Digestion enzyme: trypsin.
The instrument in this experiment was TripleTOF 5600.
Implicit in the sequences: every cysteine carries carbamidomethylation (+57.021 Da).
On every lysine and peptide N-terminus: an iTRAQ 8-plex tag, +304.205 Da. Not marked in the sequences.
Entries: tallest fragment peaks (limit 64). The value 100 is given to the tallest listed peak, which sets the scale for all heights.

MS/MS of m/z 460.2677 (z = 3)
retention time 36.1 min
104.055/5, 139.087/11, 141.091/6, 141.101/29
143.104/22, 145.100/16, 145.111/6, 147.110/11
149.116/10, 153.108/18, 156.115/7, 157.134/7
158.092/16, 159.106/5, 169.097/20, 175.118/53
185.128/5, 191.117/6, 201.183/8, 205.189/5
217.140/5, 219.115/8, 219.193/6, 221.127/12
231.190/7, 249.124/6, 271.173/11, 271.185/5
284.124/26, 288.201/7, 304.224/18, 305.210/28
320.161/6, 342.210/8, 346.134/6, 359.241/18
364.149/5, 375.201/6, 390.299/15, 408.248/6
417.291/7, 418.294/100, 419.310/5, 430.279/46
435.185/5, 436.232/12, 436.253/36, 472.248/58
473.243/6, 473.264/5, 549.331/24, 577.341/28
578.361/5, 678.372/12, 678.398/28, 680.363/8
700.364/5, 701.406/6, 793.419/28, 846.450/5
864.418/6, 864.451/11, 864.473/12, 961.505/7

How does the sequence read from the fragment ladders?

With a charge of 3+, the precursor at m/z 460.2677 amounts to 1377.781 Da as a neutral molecule.

y series, read from the C-terminus, beginning at water plus a proton (19.018):
y1 175.118: +156.100 = R
y2 288.201: +113.083 = L/I
y3 359.241: +71.040 = A
y4 430.279: +71.038 = A
y5 577.341: +147.062 = F
y6 678.398: +101.057 = T
y7 793.419: +115.021 = D
y8 864.451: +71.032 = A
y9 961.505: +97.054 = P
Delta (MH+ - last y): 417.28 = L/I with the terminal +304.21

b fragments, read from the N-terminus, starting with one proton (1.007):
b1 418.294: +417.287 = L/I with the terminal +304.21
b(n) 701.406: +283.112 = a gap, left open

The match is IPADTFAALR (calculated mass 1377.792 Da). Caveat: nothing in these steps tells L from I.

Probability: 99%
Fragment ions: y1 (175.118) | y2 (288.201) | y3 (359.241) | y4 (430.279) | y5 (577.341) | y6 (678.398) | y7 (793.419) | y8 (864.451) | y9 (961.505) | b1 (418.294) | b4 (701.406) | y1-NH3 (158.092) | y2-NH3 (271.173) | y3-NH3 (342.210) | y8-H2O (846.450) | y9-H2O++ (472.248) | a1 (390.299) | internal PA-CO (141.101) | internal AL-CO (157.134) | internal PA (169.097) | internal AL (185.128) | internal TF-CO (221.127) | internal TF (249.124) | internal PAD (284.124) | internal TFA (320.161) | internal DTF (364.149) | internal ADTF (435.185) | intact tag (305.210)